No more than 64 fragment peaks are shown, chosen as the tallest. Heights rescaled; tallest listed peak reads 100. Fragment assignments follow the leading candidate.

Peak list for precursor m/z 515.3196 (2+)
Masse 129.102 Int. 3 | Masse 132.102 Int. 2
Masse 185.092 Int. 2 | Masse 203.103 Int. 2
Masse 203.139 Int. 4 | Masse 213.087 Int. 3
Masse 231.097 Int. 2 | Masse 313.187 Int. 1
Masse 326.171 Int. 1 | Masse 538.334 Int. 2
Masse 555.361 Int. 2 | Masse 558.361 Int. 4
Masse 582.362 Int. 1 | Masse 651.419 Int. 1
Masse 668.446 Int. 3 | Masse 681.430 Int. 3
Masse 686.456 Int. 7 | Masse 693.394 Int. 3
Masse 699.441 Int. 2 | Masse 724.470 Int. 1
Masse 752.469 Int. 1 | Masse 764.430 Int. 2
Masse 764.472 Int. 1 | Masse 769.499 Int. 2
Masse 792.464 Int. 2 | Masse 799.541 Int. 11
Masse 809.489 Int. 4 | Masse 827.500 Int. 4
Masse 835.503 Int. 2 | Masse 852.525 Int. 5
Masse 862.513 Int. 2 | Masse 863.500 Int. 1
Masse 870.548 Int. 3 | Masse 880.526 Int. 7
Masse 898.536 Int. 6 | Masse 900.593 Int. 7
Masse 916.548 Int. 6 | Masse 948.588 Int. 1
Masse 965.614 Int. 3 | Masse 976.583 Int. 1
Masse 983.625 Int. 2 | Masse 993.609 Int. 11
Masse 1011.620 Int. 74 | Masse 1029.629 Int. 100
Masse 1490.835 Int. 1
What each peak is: y1 = 132.102; y2 = 203.139; y5 = 558.361; y6 = 686.456; y7 = 799.541; y8 = 900.593; b2 = 231.097; b6 = 699.441; b7 = 827.500; b8 = 898.536; y3-H2O = 313.187; b2-H2O = 213.087; b3-H2O = 326.171; b5-H2O = 582.362; b6-H2O = 681.430; b7-H2O = 809.489; b8-H2O = 880.526; a2 = 203.103; precursor = 1029.629
Match: ETLKKVQAL (0.99)
Molecular formula: C46H84N12O14; Monoisotopic mass: 1028.6230 Da; Cleavages seen: 7 of 8; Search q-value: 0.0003; From protein: Coiled-coil domain-containing protein 106 (CCDC106, Q9BWC9); Residues whose order the peaks leave open: K5-V6

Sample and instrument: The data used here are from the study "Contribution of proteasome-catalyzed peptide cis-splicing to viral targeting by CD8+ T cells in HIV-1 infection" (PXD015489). The biological source of the sample is Homo sapiens. Sample conditions: strain: C8166; material: T cell line cells; treatment: uninfected; extract: HLA class I-bound peptides (W6/32 immunoprecipitation). Prep note: protease digestion skipped. Instrument = Orbitrap Fusion Lumos.